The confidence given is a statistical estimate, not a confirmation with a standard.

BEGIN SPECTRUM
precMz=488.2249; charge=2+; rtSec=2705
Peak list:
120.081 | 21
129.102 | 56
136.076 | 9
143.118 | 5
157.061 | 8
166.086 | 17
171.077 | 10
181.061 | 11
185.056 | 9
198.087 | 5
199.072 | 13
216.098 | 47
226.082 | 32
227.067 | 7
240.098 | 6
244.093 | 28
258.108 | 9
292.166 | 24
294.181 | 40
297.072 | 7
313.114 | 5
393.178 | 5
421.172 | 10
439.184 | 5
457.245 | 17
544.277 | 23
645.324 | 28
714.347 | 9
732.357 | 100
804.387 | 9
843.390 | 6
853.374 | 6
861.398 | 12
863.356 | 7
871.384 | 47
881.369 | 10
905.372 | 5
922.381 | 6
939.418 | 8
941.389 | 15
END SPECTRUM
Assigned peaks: y(1) (166.086), y(2) (294.181), y(3) (457.245), y(4) (544.277), y(5) (645.324), y(6) (732.357), y(7) (861.398), b(2) (244.093), y(6)-H2O (714.347), y(7)-H2O (843.390), b(2)-H2O (226.082), b(2)-NH3 (227.067), b(3)-H2O (313.114), a(2) (216.098), internal YK (292.166), internal STSY (439.184), Imm-F (120.081), Imm-Y (136.076)
Sequence: NESTSYKF
Estimated probability: 99%
Also possible: none close
Modifications: none
Chemical formula: C43H62N10O16
Precursor error: +0.7 ppm
Share of listed intensity explained: 62%
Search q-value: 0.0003
Source protein: Fibronectin type-III domain-containing protein 3A (FNDC3A, Q9Y2H6)
Residues: 1014-1021
Order not shown by the fragments: none

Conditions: Species: Homo sapiens. Sample details: material: primary tumor tissue (large intestine); clinical group: colorectal adenocarcinoma; extract: HLA class I peptides (W6/32 immunoprecipitation). These peptides were analyzed without prior protease digestion. The mass spectrometer was Orbitrap Ascend.